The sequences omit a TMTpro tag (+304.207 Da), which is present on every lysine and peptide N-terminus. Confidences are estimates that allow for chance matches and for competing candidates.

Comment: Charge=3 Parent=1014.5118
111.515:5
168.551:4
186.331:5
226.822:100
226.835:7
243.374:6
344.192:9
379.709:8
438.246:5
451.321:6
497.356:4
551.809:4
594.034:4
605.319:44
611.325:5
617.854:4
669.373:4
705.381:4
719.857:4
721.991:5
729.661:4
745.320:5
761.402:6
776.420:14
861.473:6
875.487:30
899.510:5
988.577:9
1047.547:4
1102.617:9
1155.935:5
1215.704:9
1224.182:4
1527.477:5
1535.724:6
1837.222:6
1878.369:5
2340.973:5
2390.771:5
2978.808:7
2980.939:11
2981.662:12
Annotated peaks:
y4	605.319
y6 +GV	761.402
y14	1535.724
b4	705.381
b5 +A	776.420
b6 +V	875.487
b7 +I	988.577
b9 +GG	1102.617
b10 +I	1215.704
Suggested sequence: NGQTAVIGGIYQSDATDGEVGVPWFR (90%)
Modifications: only the fixed ones
Elemental formula: C129[13C]7H206N34[15N]2O43
Error: -2.6 ppm
Explained intensity: 32%
Bonds covered: 9 of 25
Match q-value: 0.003
Species: Bdellovibrio bacteriovorus
Neutral mass: 3040.514 Da

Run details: The sample under study is from Bdellovibrio bacteriovorus HD100. Sample details: strain: HD100 and K-12 MG1655; material: cell pellet; genotype: wild type; medium: Ca/HEPES buffer. enzyme=trypsin. Data acquired on Orbitrap Fusion Lumos.